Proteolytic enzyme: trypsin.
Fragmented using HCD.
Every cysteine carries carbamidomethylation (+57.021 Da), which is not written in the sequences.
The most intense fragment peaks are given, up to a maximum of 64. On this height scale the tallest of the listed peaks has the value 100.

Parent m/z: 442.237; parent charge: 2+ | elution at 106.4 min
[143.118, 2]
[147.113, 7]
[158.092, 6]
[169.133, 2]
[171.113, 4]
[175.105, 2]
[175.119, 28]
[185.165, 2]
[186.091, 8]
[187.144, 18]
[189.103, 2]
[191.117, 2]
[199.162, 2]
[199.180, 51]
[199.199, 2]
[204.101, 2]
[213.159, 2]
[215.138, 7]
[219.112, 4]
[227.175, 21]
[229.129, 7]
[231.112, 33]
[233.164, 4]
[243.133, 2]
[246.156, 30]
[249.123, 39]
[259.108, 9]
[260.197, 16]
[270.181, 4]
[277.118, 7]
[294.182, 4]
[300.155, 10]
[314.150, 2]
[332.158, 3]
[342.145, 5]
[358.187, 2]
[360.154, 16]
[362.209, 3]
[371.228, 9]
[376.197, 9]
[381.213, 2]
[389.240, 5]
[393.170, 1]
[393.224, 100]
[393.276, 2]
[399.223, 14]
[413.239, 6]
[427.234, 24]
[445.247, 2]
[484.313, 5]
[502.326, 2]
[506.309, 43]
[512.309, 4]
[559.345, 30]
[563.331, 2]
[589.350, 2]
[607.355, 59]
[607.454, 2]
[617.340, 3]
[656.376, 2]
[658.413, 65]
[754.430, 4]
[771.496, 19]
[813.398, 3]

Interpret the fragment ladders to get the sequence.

The precursor is at m/z 442.237, its charge is 2+, and its neutral mass is 882.459 Da.

y ladder (C-terminus first), start = water + proton (19.018):
y1 175.119: +156.101 = R
y2 246.156: +71.037 = A
y3 393.224: +147.068 = F
y4 506.309: +113.085 = L/I
y5 607.355: +101.046 = T
y6 754.430: +147.075 = F
What remains between the final y ion and the whole peptide (MH+)? 129.04 = E

The spectrum matches EFTLFAR, whose calculated mass is 882.460 Da. These steps cannot tell L from I.

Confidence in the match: high
Interpreted peaks: y3+ at 393.224; y5+ at 607.355; y4+ at 506.309; a2+ at 249.123; y2+ at 246.156; y1+ at 175.119; int. TL-CO at 187.144; b3-H2O+ at 360.154; b2-H2O+ at 259.108; y3-NH3+ at 376.197; b2+ at 277.118; int. TL at 215.138; y2-NH3+ at 229.129; y1-NH3+ at 158.092; int. FA at 219.112; y6+ at 754.430; int. FTL at 362.209; int. FA-CO at 191.117; y5-H2O+ at 589.350